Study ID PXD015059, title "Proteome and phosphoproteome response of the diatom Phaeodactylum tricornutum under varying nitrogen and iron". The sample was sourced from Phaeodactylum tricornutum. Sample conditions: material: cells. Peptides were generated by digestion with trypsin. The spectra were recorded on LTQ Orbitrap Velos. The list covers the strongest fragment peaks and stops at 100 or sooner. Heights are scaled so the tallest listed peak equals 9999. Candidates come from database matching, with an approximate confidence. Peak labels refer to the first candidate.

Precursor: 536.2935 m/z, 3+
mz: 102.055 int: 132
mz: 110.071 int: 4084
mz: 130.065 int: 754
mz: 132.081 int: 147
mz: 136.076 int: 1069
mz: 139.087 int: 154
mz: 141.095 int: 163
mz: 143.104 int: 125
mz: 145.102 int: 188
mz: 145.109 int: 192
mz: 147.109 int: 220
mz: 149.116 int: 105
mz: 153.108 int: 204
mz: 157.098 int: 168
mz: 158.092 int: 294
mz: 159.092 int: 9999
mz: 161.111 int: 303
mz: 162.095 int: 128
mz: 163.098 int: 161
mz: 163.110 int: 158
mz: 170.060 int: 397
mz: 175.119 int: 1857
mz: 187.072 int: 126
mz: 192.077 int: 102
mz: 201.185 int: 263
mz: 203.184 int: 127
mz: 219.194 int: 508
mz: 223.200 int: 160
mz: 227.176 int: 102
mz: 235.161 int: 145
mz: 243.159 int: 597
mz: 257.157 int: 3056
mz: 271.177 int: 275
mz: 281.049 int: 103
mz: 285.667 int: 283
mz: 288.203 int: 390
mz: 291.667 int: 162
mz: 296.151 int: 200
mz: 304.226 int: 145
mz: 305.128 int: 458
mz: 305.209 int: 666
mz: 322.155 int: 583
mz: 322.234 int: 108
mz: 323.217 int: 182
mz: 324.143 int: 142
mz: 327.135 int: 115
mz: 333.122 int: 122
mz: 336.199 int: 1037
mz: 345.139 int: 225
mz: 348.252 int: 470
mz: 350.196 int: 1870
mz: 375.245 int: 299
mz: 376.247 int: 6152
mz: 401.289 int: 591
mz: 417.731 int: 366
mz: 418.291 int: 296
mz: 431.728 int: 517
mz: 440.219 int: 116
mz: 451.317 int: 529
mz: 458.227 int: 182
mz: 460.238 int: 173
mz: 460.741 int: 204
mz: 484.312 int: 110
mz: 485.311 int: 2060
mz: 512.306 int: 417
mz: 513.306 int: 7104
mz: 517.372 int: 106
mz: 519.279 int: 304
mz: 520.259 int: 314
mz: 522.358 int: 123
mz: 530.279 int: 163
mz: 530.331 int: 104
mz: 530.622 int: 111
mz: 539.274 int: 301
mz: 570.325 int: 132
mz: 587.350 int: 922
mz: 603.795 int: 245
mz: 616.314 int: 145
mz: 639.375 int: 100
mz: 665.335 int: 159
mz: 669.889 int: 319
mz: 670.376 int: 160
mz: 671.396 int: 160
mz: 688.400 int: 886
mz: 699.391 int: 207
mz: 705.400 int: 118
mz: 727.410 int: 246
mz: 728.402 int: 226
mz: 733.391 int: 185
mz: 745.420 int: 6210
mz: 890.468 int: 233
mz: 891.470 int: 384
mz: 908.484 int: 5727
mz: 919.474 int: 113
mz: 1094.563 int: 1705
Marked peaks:
m/z 175.119: y1+
m/z 288.203: y2+
m/z 401.289: y3+
m/z 530.331: y4+
m/z 587.350: y5+
m/z 688.400: y6+
m/z 745.420: y7+
m/z 908.484: y8+
m/z 1094.563: y9+
m/z 616.314: y10++
m/z 376.247: b1+
m/z 513.306: b2+
m/z 257.157: b2++
m/z 699.391: b3+
m/z 350.196: b3++
m/z 431.728: b4++
m/z 919.474: b5+
m/z 460.238: b5++
m/z 539.274: b7++
m/z 603.795: b8++
m/z 158.092: y1-NH3+
m/z 271.177: y2-NH3+
m/z 570.325: y5-NH3+
m/z 285.667: y5-NH3++
m/z 727.410: y7-H2O+
m/z 728.402: y7-NH3+
m/z 890.468: y8-H2O+
m/z 348.252: a1+
m/z 485.311: a2+
m/z 671.396: a3+
m/z 530.622: precursor-NH3+++
m/z 187.072: int(GE)
m/z 227.176: int(IL)
m/z 296.151: int(HW-CO)
m/z 324.143: int(HW)
m/z 345.139: int(GTGE)
m/z 102.055: imm(E)
m/z 110.071: imm(H)
m/z 136.076: imm(Y)
m/z 159.092: imm(W)
Leading candidate: [+304.2054]-AHWYGTGEILR (near certain)
Modifications: an iTRAQ 8-plex tag on the N-terminus
Elemental formula: C67[13C]7H111N20[15N]O19
Mass error: +1.0 ppm
Explained intensity: 81%
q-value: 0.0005
Taxon: Phaeodactylum tricornutum
Neutral mass: 1605.859 Da
Stretches of unproven order: none